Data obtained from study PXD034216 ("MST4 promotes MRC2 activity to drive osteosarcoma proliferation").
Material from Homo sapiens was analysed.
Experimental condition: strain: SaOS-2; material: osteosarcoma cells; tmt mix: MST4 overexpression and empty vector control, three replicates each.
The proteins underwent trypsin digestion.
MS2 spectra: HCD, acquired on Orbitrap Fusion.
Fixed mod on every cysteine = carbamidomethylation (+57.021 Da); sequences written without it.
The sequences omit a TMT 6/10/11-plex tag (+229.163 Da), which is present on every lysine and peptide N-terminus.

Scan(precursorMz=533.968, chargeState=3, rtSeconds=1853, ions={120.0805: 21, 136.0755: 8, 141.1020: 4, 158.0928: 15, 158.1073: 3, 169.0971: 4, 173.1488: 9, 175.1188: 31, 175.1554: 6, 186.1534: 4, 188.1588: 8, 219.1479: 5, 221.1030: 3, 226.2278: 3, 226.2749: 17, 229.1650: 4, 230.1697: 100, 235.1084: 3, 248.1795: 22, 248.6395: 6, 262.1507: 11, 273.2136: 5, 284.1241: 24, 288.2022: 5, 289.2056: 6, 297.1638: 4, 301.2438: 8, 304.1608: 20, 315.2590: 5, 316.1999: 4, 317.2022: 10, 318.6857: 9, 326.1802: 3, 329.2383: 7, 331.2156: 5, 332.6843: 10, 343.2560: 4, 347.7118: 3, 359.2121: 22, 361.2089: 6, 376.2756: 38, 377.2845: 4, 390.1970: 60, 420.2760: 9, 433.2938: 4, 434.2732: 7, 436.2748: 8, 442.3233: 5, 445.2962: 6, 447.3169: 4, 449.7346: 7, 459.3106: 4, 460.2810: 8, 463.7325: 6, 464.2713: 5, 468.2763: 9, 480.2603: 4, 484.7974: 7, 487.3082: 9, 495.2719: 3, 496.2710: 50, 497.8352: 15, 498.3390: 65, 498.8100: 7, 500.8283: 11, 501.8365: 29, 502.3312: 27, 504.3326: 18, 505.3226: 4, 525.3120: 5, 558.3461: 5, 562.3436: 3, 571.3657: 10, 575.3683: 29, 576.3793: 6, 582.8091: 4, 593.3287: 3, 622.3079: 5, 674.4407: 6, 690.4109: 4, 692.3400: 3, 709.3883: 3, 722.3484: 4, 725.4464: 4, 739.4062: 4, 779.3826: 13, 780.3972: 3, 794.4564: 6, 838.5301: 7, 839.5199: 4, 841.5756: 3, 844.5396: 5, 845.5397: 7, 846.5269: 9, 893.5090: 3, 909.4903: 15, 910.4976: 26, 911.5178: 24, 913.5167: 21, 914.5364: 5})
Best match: EHPADFVAQK
Conf.: 99%
Close rivals: none
Chemical formula: C67[13C]8H116N16[15N]2O20
Intensity explained: 39%
Species: Homo sapiens
Neutral mass: 1598.882 Da
Order not shown by the fragments: none
Identified fragments:
  120.0805 Imm-F
  230.1697 cleaved tag
  248.6395 b2++
  284.1241 int PAD
  297.1638 b3++
  331.2156 a1
  332.6843 b4++
  359.2121 b1
  376.2756 y1
  390.1970 b5++
  463.7325 b6++
  468.2763 a2
  487.3082 y2-NH3
  496.2710 b2
  504.3326 y2
  558.3461 y3-NH3
  575.3683 y3
  593.3287 b3
  674.4407 y4
  779.3826 b5